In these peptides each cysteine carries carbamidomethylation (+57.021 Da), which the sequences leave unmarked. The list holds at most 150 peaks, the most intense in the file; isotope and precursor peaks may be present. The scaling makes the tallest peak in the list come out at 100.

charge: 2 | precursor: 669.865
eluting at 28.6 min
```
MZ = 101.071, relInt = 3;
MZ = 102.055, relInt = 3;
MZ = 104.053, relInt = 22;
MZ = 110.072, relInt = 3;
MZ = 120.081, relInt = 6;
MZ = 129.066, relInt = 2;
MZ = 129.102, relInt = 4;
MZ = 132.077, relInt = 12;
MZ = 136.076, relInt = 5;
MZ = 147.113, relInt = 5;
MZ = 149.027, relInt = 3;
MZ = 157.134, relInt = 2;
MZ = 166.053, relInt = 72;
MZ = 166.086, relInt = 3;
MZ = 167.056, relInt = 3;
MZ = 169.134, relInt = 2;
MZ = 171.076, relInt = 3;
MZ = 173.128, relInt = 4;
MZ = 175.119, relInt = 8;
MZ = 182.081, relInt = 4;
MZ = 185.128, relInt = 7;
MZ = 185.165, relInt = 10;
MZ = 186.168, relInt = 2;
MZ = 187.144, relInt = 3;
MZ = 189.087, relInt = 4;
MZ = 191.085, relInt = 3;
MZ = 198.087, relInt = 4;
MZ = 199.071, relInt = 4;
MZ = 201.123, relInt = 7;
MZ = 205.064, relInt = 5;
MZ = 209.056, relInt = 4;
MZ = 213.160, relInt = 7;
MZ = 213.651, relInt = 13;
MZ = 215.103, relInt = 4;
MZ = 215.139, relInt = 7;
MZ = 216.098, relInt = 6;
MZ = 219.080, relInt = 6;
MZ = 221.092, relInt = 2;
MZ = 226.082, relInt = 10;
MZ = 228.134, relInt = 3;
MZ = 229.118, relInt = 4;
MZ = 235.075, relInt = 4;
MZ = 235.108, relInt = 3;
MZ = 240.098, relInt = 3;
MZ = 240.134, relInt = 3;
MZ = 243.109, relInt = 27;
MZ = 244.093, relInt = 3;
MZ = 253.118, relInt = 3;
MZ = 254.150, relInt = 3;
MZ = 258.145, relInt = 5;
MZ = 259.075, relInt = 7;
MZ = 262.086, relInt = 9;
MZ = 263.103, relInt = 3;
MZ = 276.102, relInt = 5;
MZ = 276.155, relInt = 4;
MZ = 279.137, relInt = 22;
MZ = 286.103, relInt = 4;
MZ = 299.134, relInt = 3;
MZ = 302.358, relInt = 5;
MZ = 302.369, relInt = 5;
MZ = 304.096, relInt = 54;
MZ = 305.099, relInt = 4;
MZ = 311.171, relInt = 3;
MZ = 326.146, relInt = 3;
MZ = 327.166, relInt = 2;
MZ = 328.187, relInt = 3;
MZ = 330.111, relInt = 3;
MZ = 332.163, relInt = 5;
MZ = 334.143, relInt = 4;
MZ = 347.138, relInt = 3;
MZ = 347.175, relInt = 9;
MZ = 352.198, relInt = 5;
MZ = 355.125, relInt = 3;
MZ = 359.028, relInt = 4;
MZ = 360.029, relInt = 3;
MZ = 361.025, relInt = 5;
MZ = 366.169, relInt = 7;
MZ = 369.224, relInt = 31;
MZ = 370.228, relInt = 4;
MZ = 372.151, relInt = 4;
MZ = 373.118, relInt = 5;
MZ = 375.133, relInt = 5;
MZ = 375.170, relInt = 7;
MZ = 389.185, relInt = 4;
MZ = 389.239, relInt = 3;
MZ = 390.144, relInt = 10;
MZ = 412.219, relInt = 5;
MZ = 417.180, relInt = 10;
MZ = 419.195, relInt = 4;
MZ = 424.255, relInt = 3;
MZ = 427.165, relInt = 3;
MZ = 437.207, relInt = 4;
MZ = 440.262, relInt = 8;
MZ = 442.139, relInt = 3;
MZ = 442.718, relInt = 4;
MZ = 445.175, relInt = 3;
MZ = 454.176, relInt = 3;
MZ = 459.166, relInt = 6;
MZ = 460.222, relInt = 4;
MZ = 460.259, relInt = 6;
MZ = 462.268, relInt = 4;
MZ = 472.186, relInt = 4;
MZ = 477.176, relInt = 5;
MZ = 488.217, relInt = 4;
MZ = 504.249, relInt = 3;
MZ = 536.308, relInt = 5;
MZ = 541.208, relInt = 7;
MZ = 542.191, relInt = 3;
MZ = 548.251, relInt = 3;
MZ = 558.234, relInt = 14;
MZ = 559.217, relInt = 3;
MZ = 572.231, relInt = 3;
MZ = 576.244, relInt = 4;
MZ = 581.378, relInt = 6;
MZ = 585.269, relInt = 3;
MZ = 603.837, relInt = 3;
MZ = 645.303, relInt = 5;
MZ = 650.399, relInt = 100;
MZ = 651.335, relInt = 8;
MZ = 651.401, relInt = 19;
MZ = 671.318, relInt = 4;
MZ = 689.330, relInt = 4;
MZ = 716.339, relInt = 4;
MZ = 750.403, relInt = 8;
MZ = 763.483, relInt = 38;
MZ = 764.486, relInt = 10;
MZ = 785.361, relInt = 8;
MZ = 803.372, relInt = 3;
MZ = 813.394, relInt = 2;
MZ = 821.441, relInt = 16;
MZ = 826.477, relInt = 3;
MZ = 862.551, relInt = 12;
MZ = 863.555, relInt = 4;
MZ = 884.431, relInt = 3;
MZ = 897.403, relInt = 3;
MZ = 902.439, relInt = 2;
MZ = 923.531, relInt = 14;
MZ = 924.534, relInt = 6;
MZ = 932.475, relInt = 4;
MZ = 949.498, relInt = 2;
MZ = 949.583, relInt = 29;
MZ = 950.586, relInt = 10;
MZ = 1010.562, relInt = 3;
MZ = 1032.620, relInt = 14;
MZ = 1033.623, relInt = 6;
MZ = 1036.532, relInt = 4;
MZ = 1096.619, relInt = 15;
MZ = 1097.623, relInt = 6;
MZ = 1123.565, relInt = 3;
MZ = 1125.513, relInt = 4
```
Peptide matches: {"NQM[Oxidation]SVIPIAPPR": 0.99}
Formula: C58H99N17O17S | Theoretical neutral mass: 1337.7126 Da | Intensity explained: 40% | Cleavages seen: 8 of 11 | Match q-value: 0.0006 | Precursor neutral mass: 1337.715 Da | Order not shown by the fragments: N1-Q2, P7-I8
Annotated peaks:
101.07: immonium Q
104.05: immonium M
175.12: y1
226.08: b2-NH3
243.11: b2
326.15: b3-CH4SO
334.14: internal M[Oxidation]SV
352.20: y3-NH3
369.22: y3
370.23: y3 M+1
373.12: b3-NH3
390.14: b3
440.26: y4
459.17: b4-H2O
477.18: b4
548.25: a5
558.23: b5-H2O
559.22: b5-NH3
576.24: b5
603.84: y11-H2O(2+)
650.40: y6
651.40: y6 M+1
689.33: b6
763.48: y7
764.49: y7 M+1
862.55: y8
863.56: y8 M+1
949.58: y9
950.59: y9 M+1
1032.62: y10-CH4SO
1033.62: y10-CH4SO M+1
1096.62: y10
1097.62: y10 M+1

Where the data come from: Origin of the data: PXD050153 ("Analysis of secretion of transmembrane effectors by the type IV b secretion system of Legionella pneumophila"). The sample material stems from Legionella pneumophila. Peptides were produced with trypsin as the protease. Acquisition details: instrument Q Exactive, fragmentation HCD.